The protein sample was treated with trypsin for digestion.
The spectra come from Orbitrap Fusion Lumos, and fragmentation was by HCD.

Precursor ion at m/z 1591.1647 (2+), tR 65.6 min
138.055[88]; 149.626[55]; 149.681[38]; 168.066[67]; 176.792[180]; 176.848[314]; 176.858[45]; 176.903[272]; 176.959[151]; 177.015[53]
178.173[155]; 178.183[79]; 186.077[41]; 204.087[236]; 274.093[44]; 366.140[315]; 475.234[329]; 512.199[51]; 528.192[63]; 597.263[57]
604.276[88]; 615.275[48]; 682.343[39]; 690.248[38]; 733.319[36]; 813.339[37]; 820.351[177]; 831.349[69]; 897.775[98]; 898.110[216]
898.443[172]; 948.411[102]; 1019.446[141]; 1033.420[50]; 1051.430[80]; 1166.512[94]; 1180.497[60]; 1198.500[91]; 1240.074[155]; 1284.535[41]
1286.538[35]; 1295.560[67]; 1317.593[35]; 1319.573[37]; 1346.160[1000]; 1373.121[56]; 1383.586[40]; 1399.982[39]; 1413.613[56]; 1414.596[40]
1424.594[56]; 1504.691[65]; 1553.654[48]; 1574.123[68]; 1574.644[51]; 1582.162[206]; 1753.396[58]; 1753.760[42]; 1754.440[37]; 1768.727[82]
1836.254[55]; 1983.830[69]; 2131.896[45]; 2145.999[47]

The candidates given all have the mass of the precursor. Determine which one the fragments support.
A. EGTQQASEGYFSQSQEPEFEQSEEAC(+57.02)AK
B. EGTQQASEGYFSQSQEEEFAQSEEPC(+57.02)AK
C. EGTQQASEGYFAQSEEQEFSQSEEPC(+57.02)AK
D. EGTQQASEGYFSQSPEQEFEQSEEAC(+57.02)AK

Pick B, EGTQQASEGYFSQSQEEEFAQSEEPC(+57.02)AK. Ion matches (b and y): 11 for A, 18 for B, 12 for C and 9 for D.

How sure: very strong
Assignments: 475.234 y4 | 597.263 b6-H2O | 604.276 y5 | 615.275 b6 | 733.319 y6 | 813.339 b8-H2O | 820.351 y7 | 831.349 b8 | 948.411 y8 | 1019.446 y9 | 1033.420 b10-H2O | 1051.430 b10 | 1166.512 y10 | 1180.497 b11-H2O | 1198.500 b11 | 1295.560 y11 | 1383.586 y24²⁺ | 1413.613 b13 | 1424.594 y12 | 1553.654 y13 | 1582.162 parent-H2O²⁺ | 1768.727 y15 | 1983.830 y17